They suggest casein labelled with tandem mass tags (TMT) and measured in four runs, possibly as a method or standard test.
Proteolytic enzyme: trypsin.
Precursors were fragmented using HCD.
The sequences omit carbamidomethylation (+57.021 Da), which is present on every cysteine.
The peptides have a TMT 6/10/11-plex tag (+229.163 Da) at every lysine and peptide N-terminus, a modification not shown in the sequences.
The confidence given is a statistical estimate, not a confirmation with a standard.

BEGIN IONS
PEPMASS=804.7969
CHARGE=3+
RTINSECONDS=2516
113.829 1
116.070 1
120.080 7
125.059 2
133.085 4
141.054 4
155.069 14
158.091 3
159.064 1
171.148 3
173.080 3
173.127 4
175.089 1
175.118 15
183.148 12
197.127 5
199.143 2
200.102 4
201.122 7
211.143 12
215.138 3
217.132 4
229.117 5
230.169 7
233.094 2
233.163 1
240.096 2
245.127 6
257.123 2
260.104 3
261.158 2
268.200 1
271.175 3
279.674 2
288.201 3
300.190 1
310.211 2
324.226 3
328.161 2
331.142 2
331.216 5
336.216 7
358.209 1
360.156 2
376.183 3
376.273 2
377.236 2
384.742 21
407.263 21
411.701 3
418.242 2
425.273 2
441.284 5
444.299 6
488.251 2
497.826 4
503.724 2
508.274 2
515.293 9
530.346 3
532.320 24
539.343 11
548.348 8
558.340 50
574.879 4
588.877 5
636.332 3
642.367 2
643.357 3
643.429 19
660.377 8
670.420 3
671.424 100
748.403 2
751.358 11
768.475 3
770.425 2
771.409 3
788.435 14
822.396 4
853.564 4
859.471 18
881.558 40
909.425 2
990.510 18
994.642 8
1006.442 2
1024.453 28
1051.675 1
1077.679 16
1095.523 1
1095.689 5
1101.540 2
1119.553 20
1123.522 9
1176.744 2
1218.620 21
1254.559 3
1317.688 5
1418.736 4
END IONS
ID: TINIPLLTVVEMAQQPFLR (0.99)
Elemental formula: C108[13C]4H187N26[15N]O29S; Calculated mass: 2411.3813 Da; Intensity explained: 71%; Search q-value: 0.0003
Ion assignments: 120.080 -> F immonium, 158.091 -> y1-17, 171.148 -> int(VV-28), 173.127 -> int(TV-28), 175.118 -> y1, 183.148 -> int(IP-28), 197.127 -> int(LT-18), 199.143 -> int(VV), 200.102 -> int(AQ), 201.122 -> int(TV), 211.143 -> int(IP), 215.138 -> int(LT), 217.132 -> int(PF-28), 229.117 -> int(VE), 230.169 -> whole tag, 233.163 -> int(FL-28), 245.127 -> int(PF), 257.123 -> int(QQ), 261.158 -> int(FL), 271.175 -> y2-17, 288.201 -> y2, 300.190 -> int(TVV), 324.226 -> int(IPL), 328.161 -> int(AQQ), 331.142 -> int(MAQ), 331.216 -> b1, 358.209 -> int(PFL), 360.156 -> int(VEM), 418.242 -> y3-17, 425.273 -> int(PLLT), 444.299 -> b2, 515.293 -> y4-17, 530.346 -> a3, 532.320 -> y4, 558.340 -> b3, 643.357 -> y5-17, 643.429 -> a4, 660.377 -> y5, 671.424 -> b4, 768.475 -> b5, 771.409 -> y6-17, 788.435 -> y6, 853.564 -> a6, 859.471 -> y7, 881.558 -> b6, 990.510 -> y8, 994.642 -> b7, 1077.679 -> b8-18, 1095.689 -> b8, 1101.540 -> y9-18, 1119.553 -> y9, 1176.744 -> b9-18, 1218.620 -> y10, 1317.688 -> y11, 1418.736 -> y12